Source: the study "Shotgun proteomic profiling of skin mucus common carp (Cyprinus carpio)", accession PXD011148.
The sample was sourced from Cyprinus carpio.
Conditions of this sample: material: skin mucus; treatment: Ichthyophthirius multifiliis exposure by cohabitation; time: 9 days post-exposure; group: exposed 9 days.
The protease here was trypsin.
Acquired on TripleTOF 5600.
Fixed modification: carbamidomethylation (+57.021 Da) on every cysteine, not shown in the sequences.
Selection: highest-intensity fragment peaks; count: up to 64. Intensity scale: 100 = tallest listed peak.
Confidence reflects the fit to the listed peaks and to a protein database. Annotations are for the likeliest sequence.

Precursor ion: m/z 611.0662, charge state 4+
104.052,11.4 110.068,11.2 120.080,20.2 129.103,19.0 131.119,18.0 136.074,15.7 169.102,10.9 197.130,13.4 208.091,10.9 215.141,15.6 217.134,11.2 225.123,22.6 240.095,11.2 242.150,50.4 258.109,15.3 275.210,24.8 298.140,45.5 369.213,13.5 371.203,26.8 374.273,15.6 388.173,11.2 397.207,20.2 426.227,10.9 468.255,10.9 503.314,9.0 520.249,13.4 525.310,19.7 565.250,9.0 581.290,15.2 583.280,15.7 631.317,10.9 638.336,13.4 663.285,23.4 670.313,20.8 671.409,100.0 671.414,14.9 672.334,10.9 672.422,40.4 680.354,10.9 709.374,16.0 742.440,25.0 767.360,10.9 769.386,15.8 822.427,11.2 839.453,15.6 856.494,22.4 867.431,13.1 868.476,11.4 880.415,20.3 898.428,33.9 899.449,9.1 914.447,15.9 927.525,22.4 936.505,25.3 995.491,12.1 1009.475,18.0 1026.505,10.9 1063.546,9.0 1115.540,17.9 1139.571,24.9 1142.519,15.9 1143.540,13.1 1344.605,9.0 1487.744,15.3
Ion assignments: y(2) at 275.210, y(3) at 374.273, y(4) at 503.314, y(6) at 671.409, y(7) at 742.440, y(8) at 856.494, y(9) at 927.525, y(13)++ at 709.374, b(2) at 242.150, b(7) at 769.386, b(10) at 1139.571, y(1)-H2O at 129.103, y(8)-NH3 at 839.453, b(2)-NH3 at 225.123, internal-PAE at 298.140, internal-DRV at 371.203, internal-PAEV at 397.207, internal-PDRV at 468.255, internal-PDRVD at 583.280, imm(M) at 104.052, imm(F) at 120.080
Best match: LQEVSPDRVDPFMANAPAEVKK (confidence 0.99)
Modifications: none
Chemical formula: C107H173N29O34S
Monoisotopic mass: 2440.2420 Da
Mass error: -2.6 ppm
Matched intensity: 45%
Order taken from the database: L1-Q2, E3-D7, R8-V9, P11-M13, P17-A18